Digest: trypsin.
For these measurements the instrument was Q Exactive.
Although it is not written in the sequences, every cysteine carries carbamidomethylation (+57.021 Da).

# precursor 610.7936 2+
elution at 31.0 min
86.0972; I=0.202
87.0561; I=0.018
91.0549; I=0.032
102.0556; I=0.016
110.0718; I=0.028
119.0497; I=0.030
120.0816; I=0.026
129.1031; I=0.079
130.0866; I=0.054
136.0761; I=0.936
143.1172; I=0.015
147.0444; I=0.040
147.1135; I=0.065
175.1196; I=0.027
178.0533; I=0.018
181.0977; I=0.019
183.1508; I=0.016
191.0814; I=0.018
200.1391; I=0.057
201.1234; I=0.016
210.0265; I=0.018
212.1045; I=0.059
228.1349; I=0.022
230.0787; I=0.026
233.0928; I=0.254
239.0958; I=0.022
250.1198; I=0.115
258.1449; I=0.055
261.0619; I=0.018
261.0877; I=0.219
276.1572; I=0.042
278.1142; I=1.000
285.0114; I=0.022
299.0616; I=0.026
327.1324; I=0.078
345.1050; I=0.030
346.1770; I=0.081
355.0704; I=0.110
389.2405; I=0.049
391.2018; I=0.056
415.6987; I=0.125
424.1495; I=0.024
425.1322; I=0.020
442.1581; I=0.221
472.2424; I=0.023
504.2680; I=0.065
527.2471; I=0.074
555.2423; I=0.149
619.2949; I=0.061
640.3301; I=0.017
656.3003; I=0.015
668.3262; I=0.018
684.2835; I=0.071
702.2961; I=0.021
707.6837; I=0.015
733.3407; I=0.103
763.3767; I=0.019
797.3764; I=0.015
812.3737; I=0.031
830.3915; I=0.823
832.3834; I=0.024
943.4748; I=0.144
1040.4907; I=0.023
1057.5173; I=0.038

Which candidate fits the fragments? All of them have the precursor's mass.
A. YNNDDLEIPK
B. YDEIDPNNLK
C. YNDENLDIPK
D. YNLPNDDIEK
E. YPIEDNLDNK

Chosen: D (YNLPNDDIEK). The matched b and y ions number 5 for A, 2 for B, 5 for C, 13 for D and 2 for E.

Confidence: 99%
What each peak is: 147.1135 is y1+, 276.1572 is y2+, 389.2405 is y3+, 504.2680 is y4+, 619.2949 is y5+, 733.3407 is y6+, 830.3915 is y7+, 415.6987 is y7++, 943.4748 is y8+, 472.2424 is y8++, 1057.5173 is y9+, 278.1142 is b2+, 391.2018 is b3+, 129.1031 is y1-H2O+, 130.0866 is y1-NH3+, 258.1449 is y2-H2O+, 812.3737 is y7-H2O+, 1040.4907 is y9-NH3+, 261.0877 is b2-NH3+, 250.1198 is a2+, 200.1391 is internal NL-CO, 212.1045 is internal PN, 228.1349 is internal NL, 230.0787 is internal ND, 327.1324 is internal PND, 345.1050 is internal NDD, 442.1581 is internal PNDD, 555.2423 is internal PNDDI, 684.2835 is internal PNDDIE, 86.0972 is imm. L/I, 87.0561 is imm. N, 102.0556 is imm. E, 136.0761 is imm. Y